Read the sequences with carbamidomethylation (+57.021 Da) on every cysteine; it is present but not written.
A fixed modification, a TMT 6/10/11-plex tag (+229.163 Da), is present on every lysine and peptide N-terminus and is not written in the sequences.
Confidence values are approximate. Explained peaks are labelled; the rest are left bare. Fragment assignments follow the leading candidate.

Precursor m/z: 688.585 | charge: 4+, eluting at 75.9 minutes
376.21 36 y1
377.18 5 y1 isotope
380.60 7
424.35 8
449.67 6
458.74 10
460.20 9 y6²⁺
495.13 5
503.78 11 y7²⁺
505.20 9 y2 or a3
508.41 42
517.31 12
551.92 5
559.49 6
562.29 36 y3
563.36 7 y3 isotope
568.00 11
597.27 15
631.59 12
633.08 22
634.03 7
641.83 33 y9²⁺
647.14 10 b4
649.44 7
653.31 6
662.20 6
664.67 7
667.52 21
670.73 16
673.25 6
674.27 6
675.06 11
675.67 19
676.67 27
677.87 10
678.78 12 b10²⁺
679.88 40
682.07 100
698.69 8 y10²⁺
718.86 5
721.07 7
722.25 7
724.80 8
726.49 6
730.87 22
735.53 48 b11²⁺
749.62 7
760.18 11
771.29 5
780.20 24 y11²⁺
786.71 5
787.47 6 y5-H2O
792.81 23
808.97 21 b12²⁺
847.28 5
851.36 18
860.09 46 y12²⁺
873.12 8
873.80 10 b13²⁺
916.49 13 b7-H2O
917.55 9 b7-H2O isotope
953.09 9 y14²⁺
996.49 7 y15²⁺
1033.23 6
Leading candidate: SESNLSSVCYIFESNNEGEK
Confidence in the match: 0.99
Modifications: only the fixed ones; Monoisotopic mass: 2750.3111 Da; Protein: DCC-interacting protein 13-alpha (Appl1, Q8K3H0); Protein positions: 594-613; Neutral mass: 2750.311 Da

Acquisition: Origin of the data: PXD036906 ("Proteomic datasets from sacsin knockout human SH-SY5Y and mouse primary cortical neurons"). The sample is from Mus musculus. Cleaved with trypsin. Fragmentation was done with CID. Expect fragment mass errors of up to 0.5 m/z.